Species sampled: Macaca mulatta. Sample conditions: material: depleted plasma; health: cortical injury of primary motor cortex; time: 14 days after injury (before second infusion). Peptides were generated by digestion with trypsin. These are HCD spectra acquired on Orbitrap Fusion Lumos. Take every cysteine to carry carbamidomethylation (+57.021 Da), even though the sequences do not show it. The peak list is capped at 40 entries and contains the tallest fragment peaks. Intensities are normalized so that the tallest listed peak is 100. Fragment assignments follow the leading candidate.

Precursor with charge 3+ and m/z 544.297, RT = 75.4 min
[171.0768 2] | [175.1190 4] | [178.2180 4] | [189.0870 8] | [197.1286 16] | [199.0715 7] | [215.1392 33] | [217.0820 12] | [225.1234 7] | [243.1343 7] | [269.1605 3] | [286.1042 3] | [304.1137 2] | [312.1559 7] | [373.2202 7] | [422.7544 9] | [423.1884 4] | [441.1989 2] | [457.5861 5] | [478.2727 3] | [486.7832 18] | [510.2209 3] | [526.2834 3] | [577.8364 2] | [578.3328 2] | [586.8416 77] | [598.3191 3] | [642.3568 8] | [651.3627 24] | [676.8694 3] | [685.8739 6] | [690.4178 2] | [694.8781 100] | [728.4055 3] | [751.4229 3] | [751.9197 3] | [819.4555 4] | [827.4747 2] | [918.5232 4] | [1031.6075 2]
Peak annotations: 175.12 [y1]; 373.22 [y6++]; 422.75 [y7++]; 486.78 [y8++]; 586.84 [y10++]; 651.36 [y11++]; 694.88 [y12++]; 751.42 [y13++]; 243.13 [b2]; 728.41 [y6-NH3]; 827.47 [y7-NH3]; 478.27 [y8-NH3++]; 577.84 [y10-H2O++]; 578.33 [y10-NH3++]; 642.36 [y11-H2O++]; 685.87 [y12-H2O++]; 225.12 [b2-H2O]; 312.16 [b3-H2O]; 441.20 [b4-H2O]; 215.14 [a2]; 189.09 [internal-SE-CO]; 199.07 [internal-SE-H2O]; 217.08 [internal-SE]; 286.10 [internal-SES-H2O]; 304.11 [internal-SES]; 751.92 [y13++ isotope]
Hits:
#1 ELSESLQVAERLTR: 0.99
Chemical formula: C68H119N21O25
Bond coverage: 8 of 13
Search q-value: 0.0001
From protein: Clusterin (CLU, A0A5F7ZJ02)
Taxon: Macaca mulatta
Precursor neutral mass: 1629.869 Da
Stretches of unproven order: S5-L6, A9-T13
Likely interfering peptide: SPNSIVIVENLTSKK, charge 3, m/z 543.65; its peaks: 598.32 [b6]; 690.42 [y6]; 819.46 [y7]; 918.52 [y8]; 1031.61 [y9]